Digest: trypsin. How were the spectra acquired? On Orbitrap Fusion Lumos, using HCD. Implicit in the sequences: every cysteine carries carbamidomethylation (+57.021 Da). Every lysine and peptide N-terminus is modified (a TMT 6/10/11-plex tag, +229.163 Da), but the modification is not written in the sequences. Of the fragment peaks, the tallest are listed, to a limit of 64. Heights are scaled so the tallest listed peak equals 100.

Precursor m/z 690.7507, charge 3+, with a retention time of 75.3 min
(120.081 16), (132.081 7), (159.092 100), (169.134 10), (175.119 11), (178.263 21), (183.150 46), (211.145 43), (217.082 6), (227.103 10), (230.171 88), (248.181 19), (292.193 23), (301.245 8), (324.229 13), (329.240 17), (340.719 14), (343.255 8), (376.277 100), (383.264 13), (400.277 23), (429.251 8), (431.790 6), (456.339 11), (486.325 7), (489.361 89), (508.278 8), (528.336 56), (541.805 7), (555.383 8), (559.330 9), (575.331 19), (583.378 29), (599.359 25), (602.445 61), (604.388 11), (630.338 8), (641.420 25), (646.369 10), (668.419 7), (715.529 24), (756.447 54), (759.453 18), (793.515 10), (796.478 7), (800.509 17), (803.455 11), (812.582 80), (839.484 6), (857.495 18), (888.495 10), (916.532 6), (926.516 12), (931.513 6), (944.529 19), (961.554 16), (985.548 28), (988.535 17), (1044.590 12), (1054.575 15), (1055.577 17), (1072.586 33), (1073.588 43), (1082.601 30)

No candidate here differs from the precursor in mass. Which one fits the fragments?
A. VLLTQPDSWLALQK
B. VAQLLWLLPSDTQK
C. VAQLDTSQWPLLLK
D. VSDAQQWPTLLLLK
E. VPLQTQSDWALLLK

VAQLDTSQWPLLLK, choice C.

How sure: 0.99
Explained peaks:
m/z 376.277: y1
m/z 489.361: y2
m/z 602.445: y3
m/z 715.529: y4
m/z 812.582: y5
m/z 329.240: b1
m/z 400.277: b2
m/z 528.336: b3
m/z 641.420: b4
m/z 756.447: b5
m/z 857.495: b6
m/z 944.529: b7
m/z 1072.586: b8
m/z 839.484: b6-H2O
m/z 926.516: b7-H2O
m/z 1054.575: b8-H2O
m/z 301.245: a1
m/z 916.532: a7
m/z 1044.590: a8
m/z 183.150: int PL-CO
m/z 211.145: int PL
m/z 217.082: int DT
m/z 324.229: int PLL
m/z 159.092: immonium W
m/z 230.171: cleaved tag
m/z 1055.577: b8-H2O M+1
m/z 1073.588: b8 M+1
Likely co-fragmented peptide: ISEMIQGLATPVDLK, charge 3, m/z 691.74; its peaks: b3 559.330, y3 604.388, y5 800.509, b5 803.455, b6 931.513, b7 988.535